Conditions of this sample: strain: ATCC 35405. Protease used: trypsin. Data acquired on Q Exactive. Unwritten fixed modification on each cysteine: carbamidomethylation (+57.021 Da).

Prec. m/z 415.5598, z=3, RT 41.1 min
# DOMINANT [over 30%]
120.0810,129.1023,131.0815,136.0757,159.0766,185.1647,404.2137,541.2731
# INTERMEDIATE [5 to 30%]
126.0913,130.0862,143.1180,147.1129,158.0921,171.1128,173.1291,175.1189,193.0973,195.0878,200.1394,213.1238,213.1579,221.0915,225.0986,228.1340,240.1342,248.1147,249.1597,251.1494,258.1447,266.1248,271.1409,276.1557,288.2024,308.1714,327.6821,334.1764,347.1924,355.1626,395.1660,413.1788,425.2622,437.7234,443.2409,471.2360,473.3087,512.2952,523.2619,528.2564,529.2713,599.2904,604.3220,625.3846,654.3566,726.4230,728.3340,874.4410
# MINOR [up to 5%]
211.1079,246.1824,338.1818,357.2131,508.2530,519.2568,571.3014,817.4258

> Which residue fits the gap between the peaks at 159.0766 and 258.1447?
The spacing comes out at 99.0681. That corresponds to valine (V), residue mass 99.0684.

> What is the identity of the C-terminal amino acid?
Lysine, K.

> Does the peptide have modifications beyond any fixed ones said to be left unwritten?
No modifications to list.

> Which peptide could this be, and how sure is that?
1. SAVIGYIHGAEK 0.99

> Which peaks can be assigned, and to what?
{"147.1129": "y1", "276.1557": "y2", "347.1924": "y3", "404.2137": "y4", "541.2731": "y5", "271.1409": "y5^2", "654.3566": "y6", "327.6821": "y6^2", "817.4258": "y7", "874.4410": "y8", "437.7234": "y8^2", "159.0766": "b2", "258.1447": "b3", "129.1023": "y1-H2O", "130.0862": "y1-NH3", "523.2619": "y5-H2O", "240.1342": "b3-H2O", "131.0815": "a2", "143.1180": "internal AV-CO", "171.1128": "internal AV", "185.1647": "internal VI-CO", "193.0973": "internal GY-CO", "195.0878": "internal HG", "213.1579": "internal VI", "221.0915": "internal GY", "251.1494": "internal IH", "266.1248": "internal HGA", "308.1714": "internal IHG", "334.1764": "internal IGY", "395.1660": "internal HGAE", "471.2360": "internal GYIH", "136.0757": "imm Y"}

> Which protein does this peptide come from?
Peptidase, M20/M25/M40 family (TDE_0654, Q73PZ1), residues 56 to 67.